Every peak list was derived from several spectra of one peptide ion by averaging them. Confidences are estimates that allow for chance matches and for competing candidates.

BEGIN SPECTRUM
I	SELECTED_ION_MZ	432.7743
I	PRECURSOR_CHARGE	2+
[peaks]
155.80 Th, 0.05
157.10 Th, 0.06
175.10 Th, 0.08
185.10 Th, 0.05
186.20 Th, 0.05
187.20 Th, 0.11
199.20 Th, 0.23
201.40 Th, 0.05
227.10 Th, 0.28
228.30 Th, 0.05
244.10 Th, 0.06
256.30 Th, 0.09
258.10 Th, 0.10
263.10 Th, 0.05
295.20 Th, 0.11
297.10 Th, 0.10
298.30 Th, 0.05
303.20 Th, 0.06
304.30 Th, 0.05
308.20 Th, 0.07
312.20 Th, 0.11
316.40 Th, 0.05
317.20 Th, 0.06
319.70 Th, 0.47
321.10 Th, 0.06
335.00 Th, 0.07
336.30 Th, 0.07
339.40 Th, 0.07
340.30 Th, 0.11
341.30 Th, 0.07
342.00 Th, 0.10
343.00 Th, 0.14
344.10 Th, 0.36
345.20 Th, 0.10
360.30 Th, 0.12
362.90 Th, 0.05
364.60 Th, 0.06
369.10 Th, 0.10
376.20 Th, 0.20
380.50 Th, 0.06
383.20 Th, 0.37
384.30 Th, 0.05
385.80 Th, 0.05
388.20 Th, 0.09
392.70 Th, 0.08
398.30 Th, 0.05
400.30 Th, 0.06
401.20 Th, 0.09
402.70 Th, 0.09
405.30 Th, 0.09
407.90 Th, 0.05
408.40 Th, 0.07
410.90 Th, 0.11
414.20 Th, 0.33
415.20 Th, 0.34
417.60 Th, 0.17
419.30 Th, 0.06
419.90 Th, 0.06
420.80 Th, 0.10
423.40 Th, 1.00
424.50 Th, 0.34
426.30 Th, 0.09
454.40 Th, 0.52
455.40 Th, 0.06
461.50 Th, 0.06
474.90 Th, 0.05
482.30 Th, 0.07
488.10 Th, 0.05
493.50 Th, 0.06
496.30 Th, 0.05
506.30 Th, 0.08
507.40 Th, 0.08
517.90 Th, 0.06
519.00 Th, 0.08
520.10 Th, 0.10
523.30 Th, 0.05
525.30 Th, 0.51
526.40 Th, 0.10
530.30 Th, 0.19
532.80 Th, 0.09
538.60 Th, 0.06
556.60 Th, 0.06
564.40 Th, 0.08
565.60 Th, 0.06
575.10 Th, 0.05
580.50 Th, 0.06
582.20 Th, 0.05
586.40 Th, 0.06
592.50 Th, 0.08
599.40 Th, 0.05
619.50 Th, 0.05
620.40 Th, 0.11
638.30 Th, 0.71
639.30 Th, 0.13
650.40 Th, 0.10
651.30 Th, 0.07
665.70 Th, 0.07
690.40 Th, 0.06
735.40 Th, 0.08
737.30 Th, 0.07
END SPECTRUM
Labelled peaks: y1+ at 175.10; y3+ at 383.20; y4+ at 454.40; y5+ at 525.30; y6+ at 638.30; y6++ at 319.70; y7++ at 376.20; b2+ at 227.10; b3+ at 340.30; b5+ at 482.30; b7+ at 690.40; y2-NH3+ at 295.20; a2+ at 199.20; y2+ or a3+ at 312.20; prec-H2O++ at 423.40; y3+ M+1 at 384.30; y4+ M+1 at 455.40; y5+ M+1 at 526.40; y6+ M+1 at 639.30
Plausible peptides:
1. LLLAAAHR	99%
Mods: none | Share of listed intensity explained: 42% | From protein: Atypical kinase COQ8, mitochondrial (coq8, Q92338) | Protein positions: 491-498 | Taxon: Schizosaccharomyces pombe | Order not shown by the fragments: A6-H7

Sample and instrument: Sampled organism(s): Schizosaccharomyces pombe. Fragmentation mode: CID. MS2 resolution: low (0.5 m/z tolerance).